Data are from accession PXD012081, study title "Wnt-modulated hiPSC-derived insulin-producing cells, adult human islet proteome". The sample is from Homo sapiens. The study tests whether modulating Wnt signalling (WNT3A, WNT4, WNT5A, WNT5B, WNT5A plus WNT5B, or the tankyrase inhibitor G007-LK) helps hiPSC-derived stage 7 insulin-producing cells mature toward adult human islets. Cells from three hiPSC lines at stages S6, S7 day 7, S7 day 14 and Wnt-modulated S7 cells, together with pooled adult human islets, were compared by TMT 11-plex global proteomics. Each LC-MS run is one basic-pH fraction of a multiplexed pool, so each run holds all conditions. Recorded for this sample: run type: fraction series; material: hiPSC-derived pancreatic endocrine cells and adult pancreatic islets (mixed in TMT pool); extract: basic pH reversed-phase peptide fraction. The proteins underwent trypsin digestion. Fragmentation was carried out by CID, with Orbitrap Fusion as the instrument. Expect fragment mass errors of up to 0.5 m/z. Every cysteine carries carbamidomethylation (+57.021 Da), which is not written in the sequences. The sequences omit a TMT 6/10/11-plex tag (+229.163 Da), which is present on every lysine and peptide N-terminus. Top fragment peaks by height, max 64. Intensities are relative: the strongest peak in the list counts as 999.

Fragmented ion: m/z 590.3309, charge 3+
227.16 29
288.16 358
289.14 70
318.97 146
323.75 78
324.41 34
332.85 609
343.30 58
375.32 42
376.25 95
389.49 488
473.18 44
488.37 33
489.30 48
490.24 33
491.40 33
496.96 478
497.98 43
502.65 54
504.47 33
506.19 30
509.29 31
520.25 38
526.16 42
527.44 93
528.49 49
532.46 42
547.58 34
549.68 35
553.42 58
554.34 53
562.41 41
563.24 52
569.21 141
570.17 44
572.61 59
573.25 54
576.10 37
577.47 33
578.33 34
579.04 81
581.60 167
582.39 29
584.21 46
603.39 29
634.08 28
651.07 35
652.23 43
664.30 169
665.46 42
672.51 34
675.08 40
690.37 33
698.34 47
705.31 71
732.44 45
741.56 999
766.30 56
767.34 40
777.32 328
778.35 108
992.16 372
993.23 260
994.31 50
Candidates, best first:
  IPSHLPEYVTDLR, probability 0.99
Modifications: only the fixed ones | Molecular formula: C78[13C]4H130N19[15N]O23 | Intensity explained: 64% | Protein: Slit homolog 3 protein (SLIT3, O75094) | Position in protein: 526-538 | Protein's organism: Homo sapiens | Order not shown by the fragments: P2-S3, P6-E7, V9-D11, L12-R13
Peaks accounted for:
227.16 29 (?)
288.16 358 (y2)
289.14 70 (?)
318.97 146 (?)
323.75 78 (?)
324.41 34 (?)
332.85 609 (b4^2)
343.30 58 (b1)
375.32 42 (?)
376.25 95 (?)
389.49 488 (b5^2)
473.18 44 (?)
488.37 33 (?)
489.30 48 (?)
490.24 33 (?)
491.40 33 (?)
496.96 478 (y8^2)
497.98 43 (?)
502.65 54 (?)
504.47 33 (?)
506.19 30 (?)
509.29 31 (?)
520.25 38 (?)
526.16 42 (?)
527.44 93 (b3)
528.49 49 (?)
532.46 42 (?)
547.58 34 (?)
549.68 35 (?)
553.42 58 (y9^2)
554.34 53 (?)
562.41 41 (?)
563.24 52 (?)
569.21 141 (?)
570.17 44 (?)
572.61 59 (?)
573.25 54 (?)
576.10 37 (?)
577.47 33 (?)
578.33 34 (?)
579.04 81 (?)
581.60 167 (?)
582.39 29 (?)
584.21 46 (?)
603.39 29 (y5)
634.08 28 (?)
651.07 35 (?)
652.23 43 (?)
664.30 169 (b4)
665.46 42 (?)
672.51 34 (?)
675.08 40 (?)
690.37 33 (?)
698.34 47 (?)
705.31 71 (?)
732.44 45 (?)
741.56 999 (b11^2)
766.30 56 (y6)
767.34 40 (?)
777.32 328 (b5)
778.35 108 (b5 M+1)
992.16 372 (y8)
993.23 260 (y8 M+1)
994.31 50 (?)